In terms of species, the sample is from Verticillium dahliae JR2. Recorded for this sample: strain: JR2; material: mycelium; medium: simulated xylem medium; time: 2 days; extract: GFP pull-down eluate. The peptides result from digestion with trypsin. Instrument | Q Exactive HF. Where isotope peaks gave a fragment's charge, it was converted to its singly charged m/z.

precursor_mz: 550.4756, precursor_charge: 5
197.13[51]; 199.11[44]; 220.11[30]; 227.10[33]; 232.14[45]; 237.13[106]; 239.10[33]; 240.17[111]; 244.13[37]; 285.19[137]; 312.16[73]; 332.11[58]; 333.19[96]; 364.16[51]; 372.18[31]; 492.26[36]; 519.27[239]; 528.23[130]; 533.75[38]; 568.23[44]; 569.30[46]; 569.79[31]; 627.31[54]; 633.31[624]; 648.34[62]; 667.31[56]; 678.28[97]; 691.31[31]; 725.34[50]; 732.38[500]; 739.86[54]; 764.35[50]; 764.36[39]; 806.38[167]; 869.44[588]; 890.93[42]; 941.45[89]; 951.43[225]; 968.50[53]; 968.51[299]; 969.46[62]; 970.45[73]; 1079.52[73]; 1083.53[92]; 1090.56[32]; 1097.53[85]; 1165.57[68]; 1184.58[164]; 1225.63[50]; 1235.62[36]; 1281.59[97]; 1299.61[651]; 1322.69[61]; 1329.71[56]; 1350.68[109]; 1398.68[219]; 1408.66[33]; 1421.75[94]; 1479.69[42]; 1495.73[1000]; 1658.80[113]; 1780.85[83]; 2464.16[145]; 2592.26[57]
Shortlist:
* [Carbamidomethyl]-VKPEHANEKYPVDTDVHVNWTGR - medium
* VK[Carbamidomethyl]PEHANEKYPVDTDVHVNWTGR - very low
Explained peaks, assuming the first:
197.13 int. PV
199.11 int. PE-CO
227.10 int. PE
232.14 y2
237.13 int. VH
285.19 b2
312.16 int. PVD
332.11 int. DTD
333.19 y3
364.16 int. PEH
492.26 int. KPEH
519.27 y4
528.23 int. PVDTD
533.75 y9-NH3++
633.31 y5
648.34 b5
678.28 int. PEHANE
732.38 y6
739.86 y13-NH3++
869.44 y7
890.93 b15++
968.51 y8
1083.53 y9
1090.56 b9
1184.58 y10
1235.62 b10-H2O
1281.59 y11-H2O
1299.61 y11
1322.69 a11
1350.68 b11
1398.68 y12
1495.73 y13
1658.80 y14
1780.85 b15
2464.16 y21
2592.26 y22